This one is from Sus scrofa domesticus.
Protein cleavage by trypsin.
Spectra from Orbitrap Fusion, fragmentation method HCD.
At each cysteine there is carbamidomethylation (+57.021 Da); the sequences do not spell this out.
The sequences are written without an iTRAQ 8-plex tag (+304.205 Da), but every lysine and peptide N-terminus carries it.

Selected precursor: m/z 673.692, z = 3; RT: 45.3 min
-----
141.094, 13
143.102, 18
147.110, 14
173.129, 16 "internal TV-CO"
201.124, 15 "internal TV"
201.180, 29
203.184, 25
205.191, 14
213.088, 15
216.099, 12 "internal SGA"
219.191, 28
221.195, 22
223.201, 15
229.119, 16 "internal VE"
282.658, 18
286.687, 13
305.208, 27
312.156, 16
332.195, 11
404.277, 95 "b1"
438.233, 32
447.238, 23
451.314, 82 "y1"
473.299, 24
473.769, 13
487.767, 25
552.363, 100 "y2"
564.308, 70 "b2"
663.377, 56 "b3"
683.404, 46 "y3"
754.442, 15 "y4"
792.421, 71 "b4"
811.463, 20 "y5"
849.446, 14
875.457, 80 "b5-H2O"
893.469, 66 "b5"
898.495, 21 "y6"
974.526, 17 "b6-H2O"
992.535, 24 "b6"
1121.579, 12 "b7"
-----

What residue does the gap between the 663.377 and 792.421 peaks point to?
Observed 129.044, residue mass 129.043, matched to glutamate (E).

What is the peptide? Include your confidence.
1. VCVETVESGAMTK: 0.99

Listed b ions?
b1, b2, b3, b4, b5, b6 and b7.